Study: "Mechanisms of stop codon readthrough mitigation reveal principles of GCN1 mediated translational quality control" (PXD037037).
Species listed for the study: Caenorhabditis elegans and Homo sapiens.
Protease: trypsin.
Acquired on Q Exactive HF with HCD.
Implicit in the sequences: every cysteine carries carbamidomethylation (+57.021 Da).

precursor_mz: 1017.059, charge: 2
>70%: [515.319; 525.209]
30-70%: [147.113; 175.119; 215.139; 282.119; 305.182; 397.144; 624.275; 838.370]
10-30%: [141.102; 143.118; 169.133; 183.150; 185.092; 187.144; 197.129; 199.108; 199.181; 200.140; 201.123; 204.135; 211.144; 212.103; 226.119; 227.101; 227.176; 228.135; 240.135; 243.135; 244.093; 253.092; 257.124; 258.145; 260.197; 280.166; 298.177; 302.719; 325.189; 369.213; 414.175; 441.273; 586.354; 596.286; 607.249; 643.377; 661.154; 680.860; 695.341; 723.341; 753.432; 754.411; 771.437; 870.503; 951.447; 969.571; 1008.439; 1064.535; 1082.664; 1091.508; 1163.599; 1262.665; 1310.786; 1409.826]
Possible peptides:
#1 SGHDQVVDLLVVQGAPISAK | 99%
PTMs: none
Chemical formula: C89H149N25O29
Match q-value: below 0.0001
Precursor neutral mass: 2032.103 Da
Peak identities:
m/z 515.319: y5
m/z 525.209: b5
m/z 624.275: b6
m/z 147.113: y1
m/z 397.144: b4
m/z 282.119: b3
m/z 305.182: y3
m/z 838.370: b8
m/z 643.377: y7
m/z 1409.826: y14
m/z 1064.535: b10
m/z 951.447: b9
m/z 253.092: int(HD)
m/z 870.503: y9
m/z 183.150: int(PI-CO)
m/z 226.119: int(GAP)
m/z 754.411: y8-NH3
m/z 723.341: b7
m/z 201.123: y2-NH3
m/z 1310.786: y13
m/z 607.249: b6-NH3
m/z 228.135: int(QV)
m/z 199.181: int(LL-CO)
m/z 771.437: y8
m/z 1082.664: y11
m/z 969.571: y10
m/z 586.354: y6
m/z 211.144: int(PI)
m/z 1262.665: b12
m/z 200.140: y2-H2O
m/z 227.176: int(LL)
m/z 1163.599: b11
m/z 298.177: int(PIS)
m/z 369.213: int(APIS)
m/z 280.166: int(PIS-H2O)
m/z 441.273: int(VDLL)
m/z 244.093: int(DQ)
m/z 257.124: int(QGA)
m/z 695.341: a7
m/z 753.432: y8-H2O